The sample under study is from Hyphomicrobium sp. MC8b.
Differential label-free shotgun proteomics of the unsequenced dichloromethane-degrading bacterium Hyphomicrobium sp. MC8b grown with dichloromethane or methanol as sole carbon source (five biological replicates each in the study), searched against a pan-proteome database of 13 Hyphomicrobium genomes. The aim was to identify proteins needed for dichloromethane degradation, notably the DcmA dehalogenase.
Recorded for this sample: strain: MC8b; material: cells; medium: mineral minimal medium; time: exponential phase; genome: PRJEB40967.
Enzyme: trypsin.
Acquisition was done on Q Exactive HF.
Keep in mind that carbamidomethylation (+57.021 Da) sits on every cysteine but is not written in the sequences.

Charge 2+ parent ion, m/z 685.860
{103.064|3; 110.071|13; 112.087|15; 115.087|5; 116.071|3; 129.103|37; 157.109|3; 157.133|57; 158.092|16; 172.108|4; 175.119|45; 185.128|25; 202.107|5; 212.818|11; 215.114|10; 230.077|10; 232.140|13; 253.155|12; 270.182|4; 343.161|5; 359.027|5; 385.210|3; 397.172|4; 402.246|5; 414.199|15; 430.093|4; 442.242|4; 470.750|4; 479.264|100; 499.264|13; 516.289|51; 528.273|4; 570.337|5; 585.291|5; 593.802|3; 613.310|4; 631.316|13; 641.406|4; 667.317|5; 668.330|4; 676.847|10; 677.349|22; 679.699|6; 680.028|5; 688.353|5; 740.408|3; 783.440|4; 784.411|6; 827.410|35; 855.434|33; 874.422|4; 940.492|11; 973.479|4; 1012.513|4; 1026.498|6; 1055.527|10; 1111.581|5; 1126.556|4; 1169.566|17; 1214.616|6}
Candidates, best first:
1. ALNDLGRDNGIGR: confident, 99%
Chemical formula: C55H95N21O20; Stretches of unproven order: A1-L2, N3-D4, L5-R7
Annotated peaks: Imm-R-17 at 112.09, y1-18 at 157.11, a2 at 157.13, y1-17 at 158.09, y1 at 175.12, b2 at 185.13, y2-17 at 215.11, int ND at 230.08, y2 at 232.14, int LND at 343.16, y7-18(2+) at 385.21, b4-17 at 397.17, y4 at 402.25, b4 at 414.20, int DLGR at 442.24, y9-17(2+) at 470.75, y9(2+) at 479.26, y5-17 at 499.26, y5 at 516.29, y11-17(2+) at 585.29, y11(2+) at 593.80, y6-18 at 613.31, y6 at 631.32, prec-17(2+) at 677.35, b7 at 740.41, y8-17 at 827.41, b8 at 855.43, y9-17 at 940.49, b10 at 1026.50, y10-17 at 1055.53, y11-17 at 1169.57